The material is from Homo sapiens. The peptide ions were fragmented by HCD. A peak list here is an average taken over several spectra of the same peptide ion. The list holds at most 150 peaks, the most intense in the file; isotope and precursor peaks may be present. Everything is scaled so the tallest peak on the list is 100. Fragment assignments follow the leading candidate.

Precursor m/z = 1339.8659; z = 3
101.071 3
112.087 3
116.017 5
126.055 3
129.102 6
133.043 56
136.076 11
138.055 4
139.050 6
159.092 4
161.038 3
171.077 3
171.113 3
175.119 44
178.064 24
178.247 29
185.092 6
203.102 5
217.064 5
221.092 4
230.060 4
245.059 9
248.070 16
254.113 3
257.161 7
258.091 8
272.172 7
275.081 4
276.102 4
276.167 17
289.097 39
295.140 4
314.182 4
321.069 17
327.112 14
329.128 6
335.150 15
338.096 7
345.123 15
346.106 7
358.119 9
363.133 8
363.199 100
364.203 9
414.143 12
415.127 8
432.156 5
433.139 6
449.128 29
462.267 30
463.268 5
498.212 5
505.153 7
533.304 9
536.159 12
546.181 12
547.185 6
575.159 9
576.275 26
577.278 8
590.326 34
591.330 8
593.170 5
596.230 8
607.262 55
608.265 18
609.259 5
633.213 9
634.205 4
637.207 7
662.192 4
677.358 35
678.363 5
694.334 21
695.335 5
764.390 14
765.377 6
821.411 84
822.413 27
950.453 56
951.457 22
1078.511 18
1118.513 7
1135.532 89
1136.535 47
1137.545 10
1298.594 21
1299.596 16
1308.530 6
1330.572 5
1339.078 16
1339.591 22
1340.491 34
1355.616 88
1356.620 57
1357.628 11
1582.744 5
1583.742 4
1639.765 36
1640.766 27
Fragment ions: 175.12 = y(1), 276.17 = y(2), 363.20 = y(3), 462.27 = y(4), 533.30 = y(5), 590.33 = y(6), 677.36 = y(7), 764.39 = y(8), 821.41 = y(9), 950.45 = y(10), 1078.51 = y(11), 1135.53 = y(12), 1298.59 = y(13), 1355.62 = y(14), 1582.74 = y(17), 1639.77 = y(18), 1118.51 = y(12)-NH3, 203.10 = a(2), 171.11 = internal-GI, 185.09 = internal-PS, 221.09 = internal-GY, 230.06 = internal-SC[Carbamidomethyl]-H2O, 248.07 = internal-SC[Carbamidomethyl], 275.08 = internal-GC[Carbamidomethyl]G, 289.10 = internal-C[Carbamidomethyl]Q, 321.07 = internal-C[Carbamidomethyl]C[Carbamidomethyl], 327.11 = internal-PSC[Carbamidomethyl]-H2O, 345.12 = internal-PSC[Carbamidomethyl], 449.13 = internal-C[Carbamidomethyl]C[Carbamidomethyl]Q, 505.15 = internal-PSC[Carbamidomethyl]C[Carbamidomethyl], 536.16 = internal-SC[Carbamidomethyl]C[Carbamidomethyl]Q, 546.18 = internal-C[Carbamidomethyl]C[Carbamidomethyl]QP, 633.21 = internal-PSC[Carbamidomethyl]C[Carbamidomethyl]Q, 101.07 = immonium Q, 112.09 = immonium R-NH3, 133.04 = immonium C(cam), 136.08 = immonium Y, 364.20 = y(3) isotope, 463.27 = y(4) isotope, 547.19 = internal-C[Carbamidomethyl]C[Carbamidomethyl]QP isotope, 591.33 = y(6) isotope, 678.36 = y(7) isotope, 822.41 = y(9) isotope, 951.46 = y(10) isotope, 1136.54 = y(12) isotope, 1137.55 = y(12) 2nd isotope, 1299.60 = y(13) isotope, 1356.62 = y(14) isotope, 1357.63 = y(14) 2nd isotope, 1583.74 = y(17) isotope, 1640.77 = y(18) isotope
Putative IDs:
* ETSC[Carbamidomethyl]C[Carbamidomethyl]QPSC[Carbamidomethyl]C[Carbamidomethyl]QTSSC[Carbamidomethyl]GTGC[Carbamidomethyl]GIGGGIGYGQEGSSGAVSTR [probable]
Calculated monoisotopic mass: 4016.5758 Da
Bonds covered: 16 of 38
Source protein: Keratin-associated protein 1-3 (KRTAP1-3, Q8IUG1)
Residues: 67-105
Taxon: Homo sapiens